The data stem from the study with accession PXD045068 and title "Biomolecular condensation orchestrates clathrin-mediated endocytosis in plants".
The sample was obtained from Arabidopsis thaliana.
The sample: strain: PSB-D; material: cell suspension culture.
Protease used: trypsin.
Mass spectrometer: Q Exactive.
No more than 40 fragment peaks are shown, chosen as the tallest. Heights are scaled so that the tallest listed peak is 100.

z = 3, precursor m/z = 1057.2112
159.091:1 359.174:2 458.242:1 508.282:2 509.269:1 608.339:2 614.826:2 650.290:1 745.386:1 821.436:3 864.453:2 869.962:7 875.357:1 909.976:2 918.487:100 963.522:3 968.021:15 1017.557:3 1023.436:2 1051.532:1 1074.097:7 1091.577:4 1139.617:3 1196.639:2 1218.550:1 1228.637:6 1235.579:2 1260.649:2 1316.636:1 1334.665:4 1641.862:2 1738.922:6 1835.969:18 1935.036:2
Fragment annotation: 159.09 -> W immonium | 359.17 -> internal NML | 458.24 -> internal NMLV | 508.28 -> y4 | 509.27 -> internal PPGSGI | 614.83 -> y10++ | 650.29 -> b6 | 821.44 -> y15++ | 864.45 -> y7 | 869.96 -> y16++ | 875.36 -> b8-NH3 | 909.98 -> y17-NH3++ | 918.49 -> y17++ | 963.52 -> y8 | 968.02 -> y18++ | 1017.56 -> y19++ | 1023.44 -> b9 | 1051.53 -> parent-NH3+++ | 1074.10 -> y20++ | 1091.58 -> y9 | 1139.62 -> y21++ | 1196.64 -> y22++ | 1218.55 -> b11-NH3 | 1228.64 -> y10 | 1235.58 -> b11 | 1316.64 -> b12-H2O | 1641.86 -> y15 | 1738.92 -> y16 | 1835.97 -> y17 | 1935.04 -> y18
Top hit: WGSTAFQNMLVVPPGSGIVHQVNLEYLGR
Reliability: 99%
Chemical formula: C144H221N39O40S | Theoretical neutral mass: 3168.6179 Da | Precursor mass error: -1.9 ppm | Explained intensity: 95% | Bond coverage: 14 of 28 | Observed mass: 3168.612 Da | Order taken from the database: W1-F6, G15-V19, N23-E25, Y26-R29